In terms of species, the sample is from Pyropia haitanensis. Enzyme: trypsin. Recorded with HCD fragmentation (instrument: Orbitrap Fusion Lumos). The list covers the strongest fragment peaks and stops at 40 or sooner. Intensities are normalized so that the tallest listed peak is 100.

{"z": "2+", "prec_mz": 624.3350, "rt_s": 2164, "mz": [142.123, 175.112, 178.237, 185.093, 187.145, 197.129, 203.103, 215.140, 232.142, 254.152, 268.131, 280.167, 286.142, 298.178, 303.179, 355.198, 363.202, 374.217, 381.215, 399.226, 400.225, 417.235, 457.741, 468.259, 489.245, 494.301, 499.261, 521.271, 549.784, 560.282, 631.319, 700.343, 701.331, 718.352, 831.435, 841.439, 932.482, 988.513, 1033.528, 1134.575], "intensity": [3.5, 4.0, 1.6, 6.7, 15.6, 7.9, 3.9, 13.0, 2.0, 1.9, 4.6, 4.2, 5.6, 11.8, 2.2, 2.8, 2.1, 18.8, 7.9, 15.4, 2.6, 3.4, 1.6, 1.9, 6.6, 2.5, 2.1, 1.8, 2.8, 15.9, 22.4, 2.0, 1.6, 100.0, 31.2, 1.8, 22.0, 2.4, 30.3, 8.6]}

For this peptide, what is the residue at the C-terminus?
Arginine [R].

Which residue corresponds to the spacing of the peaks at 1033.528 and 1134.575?
Measured gap 101.047 versus residue mass 101.048: a match to threonine (T).

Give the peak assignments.
232.142 = y2, 303.179 = y3, 374.217 = y4, 489.245 = y5, 560.282 = y6, 631.319 = y7, 718.352 = y8, 831.435 = y9, 932.482 = y10, 1033.528 = y11, 1134.575 = y12, 215.140 = b2, 417.235 = b4, 700.343 = y8-H2O, 701.331 = y8-NH3, 457.741 = y10-H2O 2+, 197.129 = b2-H2O, 298.178 = b3-H2O, 399.226 = b4-H2O, 187.145 = a2, 185.093 = internal TT-H2O, 203.103 = internal TT

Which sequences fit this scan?
1) ITTTISAADAAGR: 99%

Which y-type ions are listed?
y2, y3, y4, y5, y6, y7, y8, y9, y10, y11 and y12.

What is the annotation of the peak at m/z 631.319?
The peak at m/z 631.319 comes from y7, that is, the last 7 residues (AADAAGR), charge 1+.

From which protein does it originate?
R-phycoerythrin alpha chain (cpeA, O20206, Pyropia yezoensis), residues 5 to 17; the same sequence is also encoded elsewhere (other genes: 1).

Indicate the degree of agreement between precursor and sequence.
The calculated m/z comes out at 624.3331, for an error of +3.0 ppm.